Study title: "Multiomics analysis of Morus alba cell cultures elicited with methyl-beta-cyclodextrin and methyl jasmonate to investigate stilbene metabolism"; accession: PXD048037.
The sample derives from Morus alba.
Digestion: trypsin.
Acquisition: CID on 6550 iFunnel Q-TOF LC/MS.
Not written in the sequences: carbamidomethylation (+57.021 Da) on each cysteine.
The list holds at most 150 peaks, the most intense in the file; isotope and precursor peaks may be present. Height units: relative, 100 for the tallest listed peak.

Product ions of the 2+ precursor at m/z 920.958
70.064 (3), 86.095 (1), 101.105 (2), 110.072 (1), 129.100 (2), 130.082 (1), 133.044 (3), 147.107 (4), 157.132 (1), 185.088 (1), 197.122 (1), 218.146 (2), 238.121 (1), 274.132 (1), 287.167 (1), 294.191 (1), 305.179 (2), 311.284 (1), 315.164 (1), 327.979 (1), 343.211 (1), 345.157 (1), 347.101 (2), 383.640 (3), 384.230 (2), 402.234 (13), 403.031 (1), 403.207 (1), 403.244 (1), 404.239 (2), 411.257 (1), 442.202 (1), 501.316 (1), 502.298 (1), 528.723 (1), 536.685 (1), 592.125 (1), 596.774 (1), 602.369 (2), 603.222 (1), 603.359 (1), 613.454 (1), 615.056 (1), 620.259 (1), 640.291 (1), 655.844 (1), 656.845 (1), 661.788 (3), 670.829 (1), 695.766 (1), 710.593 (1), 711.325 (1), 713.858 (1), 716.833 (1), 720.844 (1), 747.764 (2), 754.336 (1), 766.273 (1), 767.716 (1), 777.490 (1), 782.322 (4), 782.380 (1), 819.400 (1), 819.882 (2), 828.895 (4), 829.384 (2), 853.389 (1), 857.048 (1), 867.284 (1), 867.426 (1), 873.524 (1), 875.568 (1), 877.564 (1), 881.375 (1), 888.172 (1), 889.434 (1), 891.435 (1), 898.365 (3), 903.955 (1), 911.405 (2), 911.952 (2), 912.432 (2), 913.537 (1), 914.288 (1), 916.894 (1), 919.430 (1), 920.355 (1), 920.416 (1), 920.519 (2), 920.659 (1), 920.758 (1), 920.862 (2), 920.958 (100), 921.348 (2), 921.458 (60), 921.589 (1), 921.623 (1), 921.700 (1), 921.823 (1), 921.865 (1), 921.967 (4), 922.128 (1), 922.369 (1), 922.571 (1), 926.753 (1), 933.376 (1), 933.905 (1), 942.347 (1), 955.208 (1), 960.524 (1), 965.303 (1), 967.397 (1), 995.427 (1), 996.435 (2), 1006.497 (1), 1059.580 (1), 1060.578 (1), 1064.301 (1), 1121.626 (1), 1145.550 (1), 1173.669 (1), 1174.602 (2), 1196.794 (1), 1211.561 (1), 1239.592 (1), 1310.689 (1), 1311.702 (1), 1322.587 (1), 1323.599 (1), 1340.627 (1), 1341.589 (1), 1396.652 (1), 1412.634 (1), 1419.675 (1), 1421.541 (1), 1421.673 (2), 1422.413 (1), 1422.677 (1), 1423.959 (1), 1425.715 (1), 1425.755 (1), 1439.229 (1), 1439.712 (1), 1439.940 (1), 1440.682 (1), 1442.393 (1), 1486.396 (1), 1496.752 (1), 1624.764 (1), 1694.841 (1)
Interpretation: ALCADHNVNMLTVPSAK
Match confidence: firm, 99%
Monoisotopic mass: 1839.8971 Da
Backbone bonds with an ion: 11 of 16
Source protein: 40S ribosomal protein S12 (L484_013506, W9R0I8)
Position in protein: 77-93
Neutral mass: 1839.901 Da
Order not fixed by the main ion series: A1-L2, H6-N7, M10-T12, A16-K17
Marked peaks: 70.064 imm P | 86.095 imm L/I | 110.072 imm H | 133.044 imm C(cam) | 157.132 a2 | 218.146 y2 | 287.167 y3-H2O | 305.179 y3 | 345.157 b3 | 347.101 internal-CAD | 384.230 y4-H2O | 402.234 y4 | 411.257 internal-LTVP | 655.844 y12 2+ | 661.788 b12-H2O 2+ | 711.325 b13-H2O 2+ | 782.322 b7 | 819.882 y15-H2O 2+ | 828.895 y15 2+ | 881.375 b8 | 911.952 precursor-H2O 2+ | 912.432 precursor-NH3 2+ | 920.958 precursor 2+ | 921.458 precursor 2+ isotope | 960.524 y9 | 995.427 b9 | 1059.580 y10 | 1060.578 y10 isotope | 1310.689 y12 | 1322.587 b12-H2O | 1323.599 b12-H2O isotope | 1340.627 b12 | 1421.673 b13-H2O | 1422.677 b13-H2O isotope | 1425.715 y13 | 1496.752 y14